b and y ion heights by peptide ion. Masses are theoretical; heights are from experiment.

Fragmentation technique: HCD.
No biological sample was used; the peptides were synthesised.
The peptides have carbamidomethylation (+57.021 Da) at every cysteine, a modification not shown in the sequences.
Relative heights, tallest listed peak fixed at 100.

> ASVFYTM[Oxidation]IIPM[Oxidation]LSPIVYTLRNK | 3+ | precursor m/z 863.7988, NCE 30
147.113,3 y1
159.076,3 b2
258.145,20 b3
405.213,10 b4
447.264,7 y7^2+
552.332,20 y9^2+
595.848,7 y10^2+
631.389,7 y5
774.434,100 y13^2+
794.452,18 y6
830.976,29 y14^2+
887.518,5 y15^2+
893.520,13 y7
961.036,11 y16^2+
1011.560,21 y17^2+
1042.528,4 b9
1093.092,14 y18^2+
1103.657,49 y9
1166.626,6 y19^2+
1190.689,11 y10
1303.773,5 y11
1547.861,34 y13
1660.945,3 y14

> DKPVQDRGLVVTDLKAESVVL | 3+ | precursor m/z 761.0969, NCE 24
132.102,40 y1
231.170,48 y2
244.129,33 b2
505.275,7 b9^2+
554.809,20 b10^2+
604.343,23 b11^2+
654.867,11 b12^2+
712.381,24 b13^2+
768.923,16 b14^2+
832.970,12 b15^2+
858.529,5 y8
868.489,9 b16^2+
933.010,10 b17^2+
976.526,13 b18^2+
1019.581,100 y19^2+
1026.060,80 b19^2+
1074.604,9 y10
1075.594,39 b20^2+
1108.611,6 b10
1173.672,4 y11

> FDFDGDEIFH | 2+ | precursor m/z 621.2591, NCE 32
156.077,83 y1
263.103,100 b2
303.145,78 y2
410.171,4 b3
416.229,15 y3
490.211,3 y8^2+
525.198,3 b4
545.272,15 y4
582.219,2 b5
660.299,8 y5
717.320,63 y6
826.289,1 b7
832.347,62 y7
939.373,2 b8
979.416,53 y8
1094.443,29 y9

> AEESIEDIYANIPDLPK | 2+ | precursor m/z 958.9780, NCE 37
147.113,22 y1
201.087,62 b2
244.166,89 y2
330.130,14 b3
357.250,24 y3
417.162,12 b4
472.277,10 y4
569.329,100 y5
682.413,12 y6
796.456,8 y7
867.493,9 y8
1030.557,19 y9

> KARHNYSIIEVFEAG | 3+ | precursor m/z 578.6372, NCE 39
147.076,48 y2
385.706,9 b6^2+
429.222,38 b7^2+
485.764,75 b8^2+
542.307,45 b9^2+
606.828,100 b10^2+
607.342,54 b5
656.362,34 b11^2+
857.438,7 b7
970.522,18 b8
1212.648,17 b10

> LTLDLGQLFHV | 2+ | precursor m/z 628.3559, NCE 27
215.139,64 b2
255.145,28 y2
402.214,19 y3
407.235,9 y7^2+
443.250,38 b4
515.298,19 y4
521.290,14 y9^2+
556.334,9 b5
643.356,9 y5
700.378,93 y6
813.462,53 y7
928.489,100 y8
1041.573,90 y9
1142.620,18 y10

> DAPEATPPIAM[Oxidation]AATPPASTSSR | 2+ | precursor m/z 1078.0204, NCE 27
284.124,1 b3
349.183,1 y3
413.167,2 b4
450.231,1 y4
484.204,4 b5
537.263,1 y5
585.251,9 b6
682.304,1 b7
705.353,2 y7
737.372,1 y15^2+
785.898,100 y16^2+
802.405,32 y8
836.422,6 y17^2+
871.941,1 y18^2+
892.441,2 b9
903.453,5 y9
963.478,1 b10
974.490,3 y10
984.988,15 y20^2+
1045.527,4 y11
1110.514,1 b11
1181.551,1 b12
1192.563,3 y12
1252.588,1 b13
1263.600,5 y13
1353.635,4 b14
1473.737,4 y15
1570.789,30 y16
1671.837,3 y17

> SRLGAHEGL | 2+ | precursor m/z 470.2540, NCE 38
132.102,14 y1
189.123,11 y2
228.116,1 y4^2+
244.140,5 b2
311.675,61 b6^2+
318.166,1 y3
357.224,1 b3
376.196,25 b7^2+
404.707,21 b8^2+
414.246,7 b4
455.225,4 y4
485.283,100 b5
526.262,1 y5
583.283,2 y6
622.342,43 b6
696.367,2 y7
751.385,2 b7
808.406,2 b8

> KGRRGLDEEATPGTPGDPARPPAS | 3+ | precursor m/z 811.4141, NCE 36
106.050,1 y1
186.124,1 b2
249.667,1 b4^2+
274.140,6 y3
278.177,1 b5^2+
334.719,2 b6^2+
342.225,2 b3
348.195,2 y7^2+
371.193,29 y4
392.233,56 b7^2+
456.754,9 b8^2+
482.746,8 y10^2+
498.326,1 b4
521.275,17 b9^2+
527.294,2 y5
533.270,2 y11^2+
556.794,7 b10^2+
607.318,9 b11^2+
610.307,4 y13^2+
655.844,1 b12^2+
684.355,5 b13^2+
695.383,100 y7
734.879,5 b14^2+
783.458,6 b7
810.410,2 y8
825.392,1 y17^2+
867.432,5 y9
869.429,45 b17^2+
953.474,1 b19^2+
964.485,19 y10
1031.525,1 b20^2+
1065.532,1 y11
1122.554,3 y12
1152.570,2 y23^2+
1219.607,9 y13
1320.654,1 y14